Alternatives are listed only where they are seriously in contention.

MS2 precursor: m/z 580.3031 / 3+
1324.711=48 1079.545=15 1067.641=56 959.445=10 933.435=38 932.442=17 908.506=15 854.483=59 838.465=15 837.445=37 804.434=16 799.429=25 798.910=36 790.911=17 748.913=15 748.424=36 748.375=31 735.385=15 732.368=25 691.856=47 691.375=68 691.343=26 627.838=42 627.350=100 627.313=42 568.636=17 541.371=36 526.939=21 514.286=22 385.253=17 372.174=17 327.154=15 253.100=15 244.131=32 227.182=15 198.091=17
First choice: AATNGAGEGGVPTDRPIR
Probability: 0.90
Calculated mass: 1737.8758 Da | Mass error: +6.7 ppm | Explained intensity: 48% | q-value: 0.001 | Measured neutral mass: 1737.887 Da | Stretches of unproven order: G7-E8, G9-V11, P12-D14, P16-R18
Annotated peaks: 244.13: b3; 385.25: y3; 541.37: y4; 627.35: y12 2+; 691.38: y14 2+; 748.38: y15 2+; 798.91: y16 2+; 837.45: y7-NH3; 854.48: y7; 1067.64: y10; 1324.71: y13

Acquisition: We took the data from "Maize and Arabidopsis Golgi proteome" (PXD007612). Organisms in this study: Arabidopsis thaliana and Zea mays. The study compares the proteomes of ER and Golgi membranes isolated by flotation centrifugation from etiolated maize coleoptiles and young Arabidopsis leaves, focusing on cell wall synthesis enzymes. Maize Golgi membranes were further separated by free-flow electrophoresis into fractions to examine how the proteins are distributed across them. Proteolytic enzyme: trypsin. Instrument of acquisition: TripleTOF 5600.